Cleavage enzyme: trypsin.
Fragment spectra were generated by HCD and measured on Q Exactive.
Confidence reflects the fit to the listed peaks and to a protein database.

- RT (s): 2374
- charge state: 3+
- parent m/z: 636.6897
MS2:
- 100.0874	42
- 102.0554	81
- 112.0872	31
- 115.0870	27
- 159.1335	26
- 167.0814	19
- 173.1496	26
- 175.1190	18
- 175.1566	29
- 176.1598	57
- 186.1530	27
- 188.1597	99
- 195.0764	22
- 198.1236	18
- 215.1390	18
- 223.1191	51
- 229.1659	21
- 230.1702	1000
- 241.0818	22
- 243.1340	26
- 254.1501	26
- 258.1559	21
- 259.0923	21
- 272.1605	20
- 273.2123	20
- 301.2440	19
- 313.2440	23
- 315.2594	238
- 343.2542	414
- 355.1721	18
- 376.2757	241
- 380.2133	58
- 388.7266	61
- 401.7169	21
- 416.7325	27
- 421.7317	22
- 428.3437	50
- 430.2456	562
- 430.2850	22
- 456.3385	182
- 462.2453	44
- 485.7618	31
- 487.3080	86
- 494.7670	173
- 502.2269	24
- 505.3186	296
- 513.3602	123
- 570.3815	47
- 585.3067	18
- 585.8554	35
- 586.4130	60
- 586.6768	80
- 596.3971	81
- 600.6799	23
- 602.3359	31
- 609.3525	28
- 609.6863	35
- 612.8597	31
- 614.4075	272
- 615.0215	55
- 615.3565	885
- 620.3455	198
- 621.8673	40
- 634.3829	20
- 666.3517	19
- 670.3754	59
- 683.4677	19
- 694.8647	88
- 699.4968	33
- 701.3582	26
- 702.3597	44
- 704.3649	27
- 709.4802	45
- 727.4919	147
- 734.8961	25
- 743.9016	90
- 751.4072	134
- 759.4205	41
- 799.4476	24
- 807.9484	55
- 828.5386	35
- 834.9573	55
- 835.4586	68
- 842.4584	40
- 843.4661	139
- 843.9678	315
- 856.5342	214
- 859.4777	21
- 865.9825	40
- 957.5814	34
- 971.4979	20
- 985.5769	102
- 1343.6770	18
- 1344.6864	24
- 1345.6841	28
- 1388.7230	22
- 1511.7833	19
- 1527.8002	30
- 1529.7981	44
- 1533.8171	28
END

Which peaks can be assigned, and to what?
376.2757	y1 +K(+229.16)
505.3186	y2 +E
620.3455	y3 +D
388.7266	y4²⁺ +R
462.2453	y5²⁺ +M(+15.99)
343.2542	b1 +(+229.16)-L
456.3385	b2 +L
513.3602	b3 +G
614.4075	b4 +T
727.4919	b5 +L
856.5342	b6 +E
985.5769	b7 +E
487.3080	y2-H2O
602.3359	y3-H2O
759.4205	y4-NH3
380.2133	y4-NH3²⁺
859.4777	y5-CH4SO
430.2456	y5-CH4SO²⁺
1388.7230	y10-CH4SO
596.3971	b4-H2O
709.4802	b5-H2O
315.2594	a1
428.3437	a2
586.4130	a4
699.4968	a5
828.5386	a6
957.5814	a7
615.3565	precursor-CH4SO³⁺
254.1501	internal LGT-H2O
272.1605	internal LGT
102.0554	immonium E
112.0872	immonium R-NH3
230.1702	cleaved tag

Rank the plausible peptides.
1. (+229.16)-LLGTLEEM(+15.99)RDEK(+229.16)	0.99

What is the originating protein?
Myosin-4 (Myh4, Q5SX39), residues 773 to 784.